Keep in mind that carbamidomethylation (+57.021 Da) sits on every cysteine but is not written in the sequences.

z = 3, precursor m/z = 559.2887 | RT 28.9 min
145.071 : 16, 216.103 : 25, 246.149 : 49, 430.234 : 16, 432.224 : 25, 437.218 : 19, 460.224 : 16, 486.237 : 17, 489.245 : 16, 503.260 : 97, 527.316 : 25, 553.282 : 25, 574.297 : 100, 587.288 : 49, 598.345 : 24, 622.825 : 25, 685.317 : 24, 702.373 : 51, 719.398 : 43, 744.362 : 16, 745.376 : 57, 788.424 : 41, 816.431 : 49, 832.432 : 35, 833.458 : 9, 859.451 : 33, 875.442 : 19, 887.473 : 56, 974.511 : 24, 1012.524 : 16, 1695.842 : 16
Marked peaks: y(4) at 432.224, y(5) +A at 503.260, y(6) +A at 574.297, b(7) at 816.431, b(8) +A at 887.473, b(9) +S at 974.511, b(12)(2+) +QAA at 622.825, y(5)-NH3 at 486.237, p-H2O(3+) at 553.282
Match: ALRQEFAASQAAADAR
Estimated probability: 90%
Next best: none in contention
Modifications: none; Precursor mass error: +0.3 ppm; Cleavages seen: 6 of 15; Taxon: Mus musculus; Observed mass: 1674.844 Da

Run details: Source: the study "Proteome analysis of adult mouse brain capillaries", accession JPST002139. Organism: Mus musculus. The sample: time: adult. Enzymatic digestion was performed using trypsin. Mass spectrometer used: TripleTOF 5600.